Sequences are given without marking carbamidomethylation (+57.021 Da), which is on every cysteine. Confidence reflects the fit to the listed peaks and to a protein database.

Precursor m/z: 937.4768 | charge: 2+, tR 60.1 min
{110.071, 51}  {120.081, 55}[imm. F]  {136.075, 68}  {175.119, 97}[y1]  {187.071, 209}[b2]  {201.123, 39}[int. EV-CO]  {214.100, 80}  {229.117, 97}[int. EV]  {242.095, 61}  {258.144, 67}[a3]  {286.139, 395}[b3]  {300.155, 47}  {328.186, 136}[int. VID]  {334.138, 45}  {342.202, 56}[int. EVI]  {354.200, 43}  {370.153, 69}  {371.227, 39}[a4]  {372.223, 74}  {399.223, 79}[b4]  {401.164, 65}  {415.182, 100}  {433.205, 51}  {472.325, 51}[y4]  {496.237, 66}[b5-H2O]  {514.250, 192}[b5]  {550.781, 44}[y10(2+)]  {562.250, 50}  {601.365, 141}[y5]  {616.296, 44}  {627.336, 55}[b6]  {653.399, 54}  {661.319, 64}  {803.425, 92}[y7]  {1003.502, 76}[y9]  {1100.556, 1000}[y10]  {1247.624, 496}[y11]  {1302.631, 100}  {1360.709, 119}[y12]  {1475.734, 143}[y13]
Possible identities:
* GEVIDIFPAESDELALR, probability 0.90
PTMs: none | Elemental formula: C83H132N20O29 | Calculated monoisotopic mass: 1872.9469 Da | Backbone bonds with an ion: 11 of 16 | Measured neutral mass: 1872.939 Da | Order taken from the database: G1-E2, A9-E10, S11-D12, L14-L16

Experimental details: Proteins were subjected to digestion with trypsin. Instrument = Q Exactive; fragmentation = HCD.